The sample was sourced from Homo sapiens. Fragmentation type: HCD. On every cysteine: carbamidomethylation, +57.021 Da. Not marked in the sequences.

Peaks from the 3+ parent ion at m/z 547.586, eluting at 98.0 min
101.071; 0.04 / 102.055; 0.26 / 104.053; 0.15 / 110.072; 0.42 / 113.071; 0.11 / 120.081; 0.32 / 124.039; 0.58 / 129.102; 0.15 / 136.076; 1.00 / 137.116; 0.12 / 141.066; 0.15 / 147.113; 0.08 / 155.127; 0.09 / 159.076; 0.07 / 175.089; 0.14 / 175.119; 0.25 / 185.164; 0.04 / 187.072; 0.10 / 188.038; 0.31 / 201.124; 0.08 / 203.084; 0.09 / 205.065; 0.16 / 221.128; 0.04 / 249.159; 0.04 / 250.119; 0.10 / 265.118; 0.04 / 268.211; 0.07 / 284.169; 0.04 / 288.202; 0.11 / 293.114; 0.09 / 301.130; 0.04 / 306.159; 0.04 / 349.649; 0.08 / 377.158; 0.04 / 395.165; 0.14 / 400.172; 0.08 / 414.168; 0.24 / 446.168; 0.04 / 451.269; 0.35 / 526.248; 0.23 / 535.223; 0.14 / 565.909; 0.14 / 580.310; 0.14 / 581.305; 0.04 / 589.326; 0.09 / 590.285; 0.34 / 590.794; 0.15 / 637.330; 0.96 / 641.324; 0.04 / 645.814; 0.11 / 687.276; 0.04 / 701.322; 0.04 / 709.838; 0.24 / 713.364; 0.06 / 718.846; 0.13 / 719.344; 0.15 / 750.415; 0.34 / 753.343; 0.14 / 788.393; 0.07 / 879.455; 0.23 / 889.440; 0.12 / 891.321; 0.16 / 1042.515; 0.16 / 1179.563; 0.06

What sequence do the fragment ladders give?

The precursor's neutral mass is 1639.736 Da, given m/z 547.586 and charge 3+.

y series, reading in from the C-terminus, initial value water plus a proton (19.018):
y1 175.119: +156.101 = R
y2 288.202: +113.083 = L/I
y3 451.269: +163.067 = Y
y4 580.310: +129.041 = E
y5 637.330: +57.020 = G
y6 750.415: +113.085 = L/I
y7 879.455: +129.040 = E
y8 1042.515: +163.060 = Y
y9 1179.563: +137.048 = H
The last y ion falls 461.18 short of MH+, which corresponds to a gap, not read here

b ladder, read from the N-terminal end, beginning with a proton (1.007):
b2 205.065: +204.058 = a gap consistent with G + M(+15.99)
b(n) 891.321: +686.256 = a gap, not read here

Across the two ladders, b 205.065 to the complement of y 1179.563: 257.12 = a gap consistent with A + W, or E + K

Sequence with mass gaps: <gap 204.058><gap 257.12>HYELGEYLR. Any L could be I.

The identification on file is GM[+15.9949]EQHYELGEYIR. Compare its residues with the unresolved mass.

204.058 = GM[+15.9949] (calculated 204.057)
257.12 = EQ (calculated 257.101)
Whole peptide: calculated 1639.730 Da, measured 1639.736.

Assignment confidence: 99%
Interpreted peaks: 101.07 immonium Q; 102.06 immonium E; 104.05 immonium M; 110.07 immonium H; 136.08 immonium Y; 141.07 b2-CH4SO; 159.08 int. GE-CO; 175.12 y1; 187.07 int. GE; 205.07 b2; 265.12 int. YE-CO; 288.20 y2; 293.11 int. YE; 301.13 int. HY; 377.16 int. EQH-H2O; 395.17 int. EQH; 446.17 b7++; 451.27 y3; 526.25 p-CH4SO+++; 535.22 b5-CH4SO; 580.31 y4; 590.29 y9++; 637.33 y5; 645.81 y10-NH3++; 709.84 y11-H2O++; 718.85 y11++; 719.34 y11++ iso1; 750.42 y6; 879.46 y7; 891.32 b7; 1042.52 y8; 1179.56 y9